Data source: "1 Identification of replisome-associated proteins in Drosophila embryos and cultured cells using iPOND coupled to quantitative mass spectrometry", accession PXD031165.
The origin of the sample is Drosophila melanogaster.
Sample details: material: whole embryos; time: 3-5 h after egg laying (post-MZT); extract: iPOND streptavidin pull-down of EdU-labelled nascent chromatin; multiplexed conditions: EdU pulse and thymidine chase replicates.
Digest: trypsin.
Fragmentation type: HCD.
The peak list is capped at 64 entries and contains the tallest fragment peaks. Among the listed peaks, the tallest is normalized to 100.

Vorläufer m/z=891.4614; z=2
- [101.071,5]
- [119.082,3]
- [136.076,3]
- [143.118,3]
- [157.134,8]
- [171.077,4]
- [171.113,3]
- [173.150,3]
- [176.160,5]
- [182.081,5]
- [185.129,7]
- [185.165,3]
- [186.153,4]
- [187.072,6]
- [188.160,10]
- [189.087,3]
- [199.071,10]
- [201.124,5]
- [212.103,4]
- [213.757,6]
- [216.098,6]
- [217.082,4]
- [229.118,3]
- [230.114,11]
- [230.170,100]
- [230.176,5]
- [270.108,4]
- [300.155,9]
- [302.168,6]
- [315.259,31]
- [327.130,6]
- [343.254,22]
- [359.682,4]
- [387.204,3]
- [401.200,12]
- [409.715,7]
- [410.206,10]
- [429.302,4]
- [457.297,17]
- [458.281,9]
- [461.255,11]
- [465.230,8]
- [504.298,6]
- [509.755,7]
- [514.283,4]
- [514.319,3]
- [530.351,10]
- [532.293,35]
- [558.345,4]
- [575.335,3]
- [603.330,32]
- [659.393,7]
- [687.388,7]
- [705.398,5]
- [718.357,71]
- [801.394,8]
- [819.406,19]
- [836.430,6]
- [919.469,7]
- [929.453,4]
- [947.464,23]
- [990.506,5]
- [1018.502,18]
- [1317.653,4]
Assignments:
y1+	182.081
b3+	461.255
b4+	532.293
b5+	603.330
b6+	718.357
b7+	819.406
b8+	947.464
b9+	1018.502
b12+	1317.653
b4-H2O+	514.283
b7-H2O+	801.394
b8-H2O+	929.453
a4+	504.298
a5+	575.335
a8+	919.469
a9+	990.506
internal SAA-H2O	212.103
internal GSA	216.098
internal SAA	230.114
internal IAD	300.155
imm Q	101.071
imm Y	136.076
tag ion	230.170
Suggested sequence: [+229.1629]-SGSAADTQAIADIVAY, firm, 99%
Mods: a TMT 6/10/11-plex tag on the N-terminus
Monoisotopic mass: 1780.9046 Da
Precursor error: +2.0 ppm
Explained intensity: 58%
Bond coverage: 9 of 15
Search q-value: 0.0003
From protein: Proteasome subunit beta (Prosbeta1, Q95SA6)
Taxon: Drosophila melanogaster
Precursor neutral mass: 1780.908 Da
Termini: one end was not made by the enzyme
Residues the ladder does not order: S1-S3, I10-D12, I13-A15